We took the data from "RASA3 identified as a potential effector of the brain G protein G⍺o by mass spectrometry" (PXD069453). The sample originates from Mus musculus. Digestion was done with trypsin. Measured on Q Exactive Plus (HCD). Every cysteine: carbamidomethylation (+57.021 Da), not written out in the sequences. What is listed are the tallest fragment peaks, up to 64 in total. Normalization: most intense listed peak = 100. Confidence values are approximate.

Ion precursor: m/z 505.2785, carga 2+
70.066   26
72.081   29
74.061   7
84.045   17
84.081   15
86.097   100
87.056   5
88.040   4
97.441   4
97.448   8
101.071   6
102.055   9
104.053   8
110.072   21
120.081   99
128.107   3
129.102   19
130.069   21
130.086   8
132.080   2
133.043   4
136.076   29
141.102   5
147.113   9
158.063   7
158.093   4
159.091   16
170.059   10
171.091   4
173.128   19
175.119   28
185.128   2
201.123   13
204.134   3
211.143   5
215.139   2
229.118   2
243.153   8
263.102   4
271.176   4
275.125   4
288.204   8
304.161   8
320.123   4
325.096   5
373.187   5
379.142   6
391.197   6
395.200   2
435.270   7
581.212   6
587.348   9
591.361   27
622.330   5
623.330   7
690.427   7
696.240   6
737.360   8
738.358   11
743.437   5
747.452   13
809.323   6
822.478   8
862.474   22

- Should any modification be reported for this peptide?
  Yes: deamidation on N2.

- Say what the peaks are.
  immonium L/I = 86.10, immonium F = 120.08, immonium V = 72.08, y1+ = 175.12, y5+ = 591.36, y8+ = 862.47, y7+ = 747.45, y2+ = 288.20, y6+ = 690.43, y3+ = 435.27, b3+ = 320.12, y2-NH3+ = 271.18, y1-NH3+ = 158.09, b2+ = 263.10

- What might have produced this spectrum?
  FN[+0.9840]GVGVFIR
Confidence in the match: 99%
Other candidates: none

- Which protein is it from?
  MORN repeat-containing protein 4 (Morn4, Q6PGF2), residues 71 to 79.